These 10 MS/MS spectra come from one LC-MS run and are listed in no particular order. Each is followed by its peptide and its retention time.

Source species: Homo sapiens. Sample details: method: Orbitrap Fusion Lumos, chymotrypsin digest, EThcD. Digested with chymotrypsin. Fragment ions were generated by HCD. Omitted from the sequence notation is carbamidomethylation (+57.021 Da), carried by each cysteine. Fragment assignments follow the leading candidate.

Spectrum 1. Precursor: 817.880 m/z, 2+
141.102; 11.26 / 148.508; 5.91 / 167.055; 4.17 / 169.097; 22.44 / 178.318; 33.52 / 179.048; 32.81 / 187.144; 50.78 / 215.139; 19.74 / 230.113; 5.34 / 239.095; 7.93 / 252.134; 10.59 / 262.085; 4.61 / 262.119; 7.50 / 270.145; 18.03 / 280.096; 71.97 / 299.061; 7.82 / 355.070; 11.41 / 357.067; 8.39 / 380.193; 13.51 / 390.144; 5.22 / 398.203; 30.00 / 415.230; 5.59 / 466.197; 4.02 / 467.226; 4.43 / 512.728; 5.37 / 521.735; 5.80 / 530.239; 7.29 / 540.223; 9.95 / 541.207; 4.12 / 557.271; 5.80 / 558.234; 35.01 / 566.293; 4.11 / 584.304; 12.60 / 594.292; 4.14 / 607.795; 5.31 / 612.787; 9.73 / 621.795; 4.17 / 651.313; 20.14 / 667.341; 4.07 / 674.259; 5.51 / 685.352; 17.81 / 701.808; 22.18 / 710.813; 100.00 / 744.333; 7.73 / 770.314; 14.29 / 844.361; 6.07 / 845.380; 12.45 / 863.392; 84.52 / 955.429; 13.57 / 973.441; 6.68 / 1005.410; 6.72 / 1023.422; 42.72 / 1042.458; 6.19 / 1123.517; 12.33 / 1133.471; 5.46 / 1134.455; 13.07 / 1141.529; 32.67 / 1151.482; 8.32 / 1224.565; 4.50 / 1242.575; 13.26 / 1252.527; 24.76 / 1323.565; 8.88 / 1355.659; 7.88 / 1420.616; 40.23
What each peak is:
141.102: PA-CO internal
169.097: PA internal
179.048: y1
187.144: a2
215.139: b2
230.113: TQ internal
252.134: PAT-H2O internal
262.085: y2-H2O
270.145: PAT internal
280.096: y2
390.144: TQC internal
398.203: PATQ internal
466.197: y4
558.234: PATQC internal
584.304: PDGKSV internal
594.292: y5
651.313: y6
701.808: y13-H2O++
710.813: y13++
845.380: y8-H2O
863.392: y8
1005.410: y9-H2O
1023.422: y9
1133.471: y10-H2O
1134.455: y10-NH3
1151.482: y10
1252.527: y11
1323.565: y12
1355.659: b13
1420.616: y13
Assignment: TLPATQCPDGKSVTC
How sure: firm
Not ruled out: none
RT (min): 27.5

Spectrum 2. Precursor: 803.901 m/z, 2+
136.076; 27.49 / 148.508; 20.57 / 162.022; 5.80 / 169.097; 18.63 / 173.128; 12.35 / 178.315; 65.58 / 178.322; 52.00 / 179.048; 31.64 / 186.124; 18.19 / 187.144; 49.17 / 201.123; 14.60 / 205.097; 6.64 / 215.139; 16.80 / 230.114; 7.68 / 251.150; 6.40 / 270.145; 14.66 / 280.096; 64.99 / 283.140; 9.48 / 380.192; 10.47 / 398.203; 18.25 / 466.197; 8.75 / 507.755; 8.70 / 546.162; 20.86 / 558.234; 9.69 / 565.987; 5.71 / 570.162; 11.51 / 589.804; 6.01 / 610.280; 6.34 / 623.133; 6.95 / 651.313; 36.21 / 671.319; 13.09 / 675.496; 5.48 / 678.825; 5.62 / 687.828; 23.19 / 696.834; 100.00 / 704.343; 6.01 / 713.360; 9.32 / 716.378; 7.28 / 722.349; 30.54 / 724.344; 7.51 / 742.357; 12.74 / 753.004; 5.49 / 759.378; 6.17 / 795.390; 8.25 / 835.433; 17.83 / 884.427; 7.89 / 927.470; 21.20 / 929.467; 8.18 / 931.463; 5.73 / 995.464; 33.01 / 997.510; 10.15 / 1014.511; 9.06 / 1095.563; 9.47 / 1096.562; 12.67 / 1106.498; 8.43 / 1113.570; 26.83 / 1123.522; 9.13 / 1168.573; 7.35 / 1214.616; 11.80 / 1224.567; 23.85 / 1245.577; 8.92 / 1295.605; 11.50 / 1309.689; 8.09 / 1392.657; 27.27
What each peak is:
169.097: PA internal
173.128: VT-CO internal
179.048: y1
186.124: GK internal
187.144: a2
201.123: VT internal
215.139: b2
230.114: TQ internal
270.145: PAT internal
280.096: y2
398.203: PATQ internal
466.197: y4
558.234: PATQC internal
651.313: y6
671.319: PATQCL internal
687.828: y13-H2O++
696.834: y13++
704.343: y7-H2O
722.349: y7
795.390: precursor-NH3++
835.433: y8
995.464: y9
1106.498: y10-NH3
1123.522: y10
1224.567: y11
1295.605: y12
1309.689: b13-H2O
1392.657: y13
Assignment: TLPATQCLAGKSVTC
How sure: firm
Not ruled out: none
RT (min): 43.2

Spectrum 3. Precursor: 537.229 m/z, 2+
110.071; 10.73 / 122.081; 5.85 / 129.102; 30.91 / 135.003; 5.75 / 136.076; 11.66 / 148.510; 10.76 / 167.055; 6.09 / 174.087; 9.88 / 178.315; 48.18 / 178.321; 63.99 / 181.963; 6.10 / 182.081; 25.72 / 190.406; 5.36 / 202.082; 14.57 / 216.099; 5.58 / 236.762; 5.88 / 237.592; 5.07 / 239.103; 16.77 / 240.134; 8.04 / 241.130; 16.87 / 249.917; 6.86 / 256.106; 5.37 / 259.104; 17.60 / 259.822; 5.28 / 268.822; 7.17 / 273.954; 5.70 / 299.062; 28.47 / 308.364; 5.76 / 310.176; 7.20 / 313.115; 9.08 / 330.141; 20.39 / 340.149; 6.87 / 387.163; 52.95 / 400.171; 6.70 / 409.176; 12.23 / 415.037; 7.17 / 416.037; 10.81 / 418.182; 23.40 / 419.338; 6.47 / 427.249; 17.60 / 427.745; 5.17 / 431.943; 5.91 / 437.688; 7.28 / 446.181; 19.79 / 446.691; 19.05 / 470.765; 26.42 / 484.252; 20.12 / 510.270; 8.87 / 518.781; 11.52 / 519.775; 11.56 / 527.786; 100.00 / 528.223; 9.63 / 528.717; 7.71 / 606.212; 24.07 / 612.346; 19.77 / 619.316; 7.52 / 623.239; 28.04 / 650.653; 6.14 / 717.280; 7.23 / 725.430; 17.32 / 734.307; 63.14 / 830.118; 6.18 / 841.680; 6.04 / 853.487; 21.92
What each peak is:
136.076: Imm-Y
182.081: y1
239.103: y2
340.149: y3
409.176: b6-H2O++
418.182: b6++
437.688: b7-H2O++
446.181: b3
446.691: b7++
528.223: precursor-H2O++
528.717: precursor-NH3++
606.212: b4
717.280: b5-NH3
734.307: b5
Assignment: RCECKTGY
How sure: firm
Not ruled out: none
RT (min): 0.7

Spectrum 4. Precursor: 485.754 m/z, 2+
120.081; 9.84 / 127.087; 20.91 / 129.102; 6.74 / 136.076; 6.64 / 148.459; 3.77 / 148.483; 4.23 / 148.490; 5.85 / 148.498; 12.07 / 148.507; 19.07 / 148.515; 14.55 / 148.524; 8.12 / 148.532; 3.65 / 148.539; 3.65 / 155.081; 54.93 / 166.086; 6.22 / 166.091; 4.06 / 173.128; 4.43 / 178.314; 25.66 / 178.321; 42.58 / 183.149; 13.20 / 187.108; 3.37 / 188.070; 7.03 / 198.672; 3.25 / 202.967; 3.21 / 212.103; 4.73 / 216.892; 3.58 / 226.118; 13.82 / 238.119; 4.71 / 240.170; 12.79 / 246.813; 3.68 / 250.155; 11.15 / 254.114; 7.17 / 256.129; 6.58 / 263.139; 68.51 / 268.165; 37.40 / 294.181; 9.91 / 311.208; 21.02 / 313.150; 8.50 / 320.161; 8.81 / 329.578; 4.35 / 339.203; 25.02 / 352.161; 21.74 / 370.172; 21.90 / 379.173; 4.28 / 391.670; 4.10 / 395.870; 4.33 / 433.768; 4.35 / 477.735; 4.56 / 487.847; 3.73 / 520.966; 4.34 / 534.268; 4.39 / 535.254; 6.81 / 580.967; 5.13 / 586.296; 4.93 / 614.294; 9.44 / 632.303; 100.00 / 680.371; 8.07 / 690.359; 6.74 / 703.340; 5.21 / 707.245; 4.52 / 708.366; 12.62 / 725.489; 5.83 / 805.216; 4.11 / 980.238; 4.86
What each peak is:
120.081: Imm-F
127.087: a2
155.081: b2
166.086: y1
212.103: GGP internal
226.118: APG internal
238.119: PGT-H2O internal
240.170: a3
250.155: b3-H2O
256.129: PGT internal
263.139: y2
268.165: b3
311.208: a4
313.150: PGTG internal
320.161: y3
339.203: b4
370.172: PGTGG internal
535.254: y6
614.294: y7-H2O
632.303: y7
680.371: a9
690.359: b9-H2O
703.340: y8
708.366: b9
Assignment: GPLAPGTGGPF
How sure: firm
Not ruled out: none
RT (min): 72.7

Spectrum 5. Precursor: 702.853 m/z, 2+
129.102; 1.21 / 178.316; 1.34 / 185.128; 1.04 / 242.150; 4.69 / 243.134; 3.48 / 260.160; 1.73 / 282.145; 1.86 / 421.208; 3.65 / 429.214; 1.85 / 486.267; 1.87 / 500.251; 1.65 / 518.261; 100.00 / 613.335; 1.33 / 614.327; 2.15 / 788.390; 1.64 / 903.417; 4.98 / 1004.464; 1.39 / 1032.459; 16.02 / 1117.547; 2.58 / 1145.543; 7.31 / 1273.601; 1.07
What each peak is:
242.150: y2-H2O
243.134: y2-NH3
260.160: y2
486.267: b4
614.327: b5
788.390: b7
903.417: b8
1004.464: a9
1032.459: b9
1117.547: a10
1145.543: b10
1273.601: b11
Assignment: RTLN[Deamidated]QSSDELQL
How sure: good
Not ruled out: none
RT (min): 50.8

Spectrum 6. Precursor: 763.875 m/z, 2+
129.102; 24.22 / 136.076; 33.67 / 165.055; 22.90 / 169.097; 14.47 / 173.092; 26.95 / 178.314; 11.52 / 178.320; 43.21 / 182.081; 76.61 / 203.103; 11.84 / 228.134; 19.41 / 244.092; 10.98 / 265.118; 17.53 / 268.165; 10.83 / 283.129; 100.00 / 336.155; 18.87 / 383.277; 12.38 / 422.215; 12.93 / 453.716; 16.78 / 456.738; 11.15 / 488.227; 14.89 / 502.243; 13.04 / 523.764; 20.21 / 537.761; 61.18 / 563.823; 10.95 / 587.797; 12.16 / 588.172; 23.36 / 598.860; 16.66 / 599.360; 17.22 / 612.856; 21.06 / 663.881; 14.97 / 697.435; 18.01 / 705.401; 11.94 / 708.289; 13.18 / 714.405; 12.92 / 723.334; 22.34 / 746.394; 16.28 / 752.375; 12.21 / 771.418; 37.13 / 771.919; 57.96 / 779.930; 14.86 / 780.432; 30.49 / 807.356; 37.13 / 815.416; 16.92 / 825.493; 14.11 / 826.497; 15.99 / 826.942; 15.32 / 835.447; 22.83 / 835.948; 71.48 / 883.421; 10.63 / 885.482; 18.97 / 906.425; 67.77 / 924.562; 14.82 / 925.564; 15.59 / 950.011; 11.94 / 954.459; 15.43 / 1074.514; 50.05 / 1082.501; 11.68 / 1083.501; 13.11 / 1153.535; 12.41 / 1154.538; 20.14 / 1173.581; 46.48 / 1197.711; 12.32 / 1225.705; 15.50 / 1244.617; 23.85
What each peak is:
136.076: Imm-Y
182.081: y1
228.134: b2
265.118: y2-H2O
268.165: PAV internal
283.129: y2
336.155: y3-H2O
422.215: b4
453.716: b9++
502.243: b10++
537.761: b11++
746.394: b8
906.425: b9
1074.514: b11
1173.581: b12
1244.617: b13
Assignment: VQGHPGGLCPAVATY
How sure: firm
Not ruled out: none
RT (min): 44.1

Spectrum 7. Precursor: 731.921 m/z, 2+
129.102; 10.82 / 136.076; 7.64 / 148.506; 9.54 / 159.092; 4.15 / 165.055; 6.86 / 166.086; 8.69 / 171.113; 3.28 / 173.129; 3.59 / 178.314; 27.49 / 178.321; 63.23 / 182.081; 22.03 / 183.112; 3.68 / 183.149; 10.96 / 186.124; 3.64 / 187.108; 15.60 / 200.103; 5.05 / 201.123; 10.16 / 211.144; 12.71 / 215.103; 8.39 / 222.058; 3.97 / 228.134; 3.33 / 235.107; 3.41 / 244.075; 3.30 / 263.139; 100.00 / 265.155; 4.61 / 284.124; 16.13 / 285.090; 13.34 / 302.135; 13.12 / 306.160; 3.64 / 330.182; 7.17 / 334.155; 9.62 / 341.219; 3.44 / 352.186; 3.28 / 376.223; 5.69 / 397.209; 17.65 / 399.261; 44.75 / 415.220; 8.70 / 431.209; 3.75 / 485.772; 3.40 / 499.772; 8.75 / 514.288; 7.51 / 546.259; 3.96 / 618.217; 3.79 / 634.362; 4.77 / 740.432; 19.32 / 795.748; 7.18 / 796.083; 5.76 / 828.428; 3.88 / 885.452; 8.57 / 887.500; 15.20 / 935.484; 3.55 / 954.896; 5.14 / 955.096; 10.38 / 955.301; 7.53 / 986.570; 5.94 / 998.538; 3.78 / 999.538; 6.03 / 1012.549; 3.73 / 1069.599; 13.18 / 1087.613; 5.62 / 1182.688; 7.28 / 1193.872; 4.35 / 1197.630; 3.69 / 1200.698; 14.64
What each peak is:
166.086: y1
263.139: y2
341.219: LQV internal
376.223: y3
740.432: b7
887.500: b8
986.570: b9
1069.599: b10-H2O
1087.613: b10
1182.688: b11-H2O
1200.698: b11
Assignment: KLQVDGVFVTLPF
How sure: firm
Not ruled out: none
RT (min): 137.3

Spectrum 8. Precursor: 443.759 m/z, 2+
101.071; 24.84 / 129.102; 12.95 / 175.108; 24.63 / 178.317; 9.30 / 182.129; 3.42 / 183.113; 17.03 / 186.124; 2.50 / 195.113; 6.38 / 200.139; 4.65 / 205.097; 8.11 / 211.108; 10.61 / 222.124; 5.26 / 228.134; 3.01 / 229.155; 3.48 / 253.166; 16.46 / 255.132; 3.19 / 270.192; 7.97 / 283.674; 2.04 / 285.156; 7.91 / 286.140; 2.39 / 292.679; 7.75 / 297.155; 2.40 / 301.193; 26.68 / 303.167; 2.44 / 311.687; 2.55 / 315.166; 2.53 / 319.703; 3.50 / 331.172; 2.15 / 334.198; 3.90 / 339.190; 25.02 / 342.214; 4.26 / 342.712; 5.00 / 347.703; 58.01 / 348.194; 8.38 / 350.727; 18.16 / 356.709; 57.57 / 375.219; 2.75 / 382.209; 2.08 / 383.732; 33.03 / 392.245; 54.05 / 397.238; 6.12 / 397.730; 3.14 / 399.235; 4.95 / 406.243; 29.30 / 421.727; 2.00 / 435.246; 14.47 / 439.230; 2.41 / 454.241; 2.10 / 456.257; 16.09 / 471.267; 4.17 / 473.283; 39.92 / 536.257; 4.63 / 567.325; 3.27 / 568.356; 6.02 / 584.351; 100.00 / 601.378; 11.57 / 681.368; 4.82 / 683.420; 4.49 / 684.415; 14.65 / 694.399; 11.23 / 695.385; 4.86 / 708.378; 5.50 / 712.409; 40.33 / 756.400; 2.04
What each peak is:
101.071: Imm-Q
175.108: y2
186.124: GK internal
200.139: QV-CO internal
228.134: QV internal
253.166: b2-NH3
270.192: b2
283.674: b5-H2O++
285.156: y3-H2O
286.140: y3-NH3
292.679: b5++
297.155: EGK-H2O internal
303.167: y3
315.166: EGK internal
347.703: b6-H2O++
348.194: b6-NH3++
356.709: b6++
382.209: b3-NH3
397.238: b7-H2O++
397.730: b7-NH3++
399.235: b3
406.243: b7++
435.246: precursor-NH3++
439.230: b4-NH3
456.257: b4
471.267: REGK internal
567.325: b5-NH3
584.351: b5
684.415: a6
694.399: b6-H2O
695.385: b6-NH3
712.409: b6
756.400: y7-NH3
Assignment: LREGKQVG
How sure: firm
Not ruled out: none
RT (min): 0.2

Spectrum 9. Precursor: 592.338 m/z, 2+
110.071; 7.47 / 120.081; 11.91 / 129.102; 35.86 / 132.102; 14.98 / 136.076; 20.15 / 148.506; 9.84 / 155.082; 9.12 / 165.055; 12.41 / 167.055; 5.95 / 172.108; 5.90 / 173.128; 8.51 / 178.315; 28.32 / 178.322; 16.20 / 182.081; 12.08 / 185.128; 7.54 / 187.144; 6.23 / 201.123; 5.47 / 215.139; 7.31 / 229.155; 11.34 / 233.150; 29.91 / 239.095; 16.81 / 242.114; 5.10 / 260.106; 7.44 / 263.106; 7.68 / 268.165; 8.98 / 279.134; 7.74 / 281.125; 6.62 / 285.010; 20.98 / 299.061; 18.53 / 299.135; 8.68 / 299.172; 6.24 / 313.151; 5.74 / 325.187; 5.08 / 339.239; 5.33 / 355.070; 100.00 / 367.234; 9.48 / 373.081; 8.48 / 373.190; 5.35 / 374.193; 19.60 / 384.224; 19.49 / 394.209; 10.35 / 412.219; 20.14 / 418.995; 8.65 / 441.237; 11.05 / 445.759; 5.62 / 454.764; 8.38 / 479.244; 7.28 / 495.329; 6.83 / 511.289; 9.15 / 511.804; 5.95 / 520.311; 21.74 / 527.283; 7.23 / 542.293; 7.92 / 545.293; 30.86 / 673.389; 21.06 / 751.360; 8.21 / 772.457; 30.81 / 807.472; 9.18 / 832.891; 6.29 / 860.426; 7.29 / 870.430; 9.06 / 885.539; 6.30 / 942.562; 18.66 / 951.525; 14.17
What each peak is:
132.102: y1
215.139: y2-H2O
233.150: y2
242.114: b3
268.165: PGL internal
281.125: b4-H2O
299.135: b4
313.151: PSQ internal
325.187: GPGL internal
367.234: PGLV internal
384.224: a5
394.209: b5-H2O
412.219: b5
495.329: PGLVK internal
511.289: b6
520.311: y10++
527.283: y5-H2O
545.293: y5
673.389: y6
772.457: y7
885.539: y8
942.562: y9
951.525: b10
Assignment: SGPGLVKPSQTL
How sure: firm
Not ruled out: none
RT (min): 36.0

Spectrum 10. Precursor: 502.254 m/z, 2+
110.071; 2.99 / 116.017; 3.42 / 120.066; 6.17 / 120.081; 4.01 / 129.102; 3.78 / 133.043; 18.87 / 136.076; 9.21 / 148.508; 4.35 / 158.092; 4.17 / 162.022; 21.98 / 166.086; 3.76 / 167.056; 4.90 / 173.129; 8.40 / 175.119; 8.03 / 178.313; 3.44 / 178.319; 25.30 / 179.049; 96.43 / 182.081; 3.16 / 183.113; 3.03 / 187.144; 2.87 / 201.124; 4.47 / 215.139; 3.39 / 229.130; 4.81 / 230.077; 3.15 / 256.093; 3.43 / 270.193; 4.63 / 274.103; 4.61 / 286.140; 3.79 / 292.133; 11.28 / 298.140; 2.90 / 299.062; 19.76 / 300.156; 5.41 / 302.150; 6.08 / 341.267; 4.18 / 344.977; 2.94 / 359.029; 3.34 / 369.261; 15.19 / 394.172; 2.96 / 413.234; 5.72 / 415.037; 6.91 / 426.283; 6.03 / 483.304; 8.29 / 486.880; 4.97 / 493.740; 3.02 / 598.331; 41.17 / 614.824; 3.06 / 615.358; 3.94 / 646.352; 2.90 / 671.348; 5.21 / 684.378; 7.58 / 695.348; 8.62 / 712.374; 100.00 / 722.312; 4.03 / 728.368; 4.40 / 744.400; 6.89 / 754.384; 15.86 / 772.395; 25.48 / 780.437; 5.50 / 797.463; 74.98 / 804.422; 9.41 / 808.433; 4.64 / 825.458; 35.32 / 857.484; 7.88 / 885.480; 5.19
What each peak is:
133.043: Imm-C(cam)
179.049: y1
230.077: DN internal
270.193: b2
292.133: y2
341.267: a3
369.261: b3
413.234: b8++
426.283: b4
483.304: b5
493.740: precursor-NH3++
598.331: b6
684.378: a7
695.348: b7-NH3
712.374: b7
797.463: a8
808.433: b8-NH3
825.458: b8
Assignment: RLVGGDNLC
How sure: firm
Not ruled out: none
RT (min): 21.9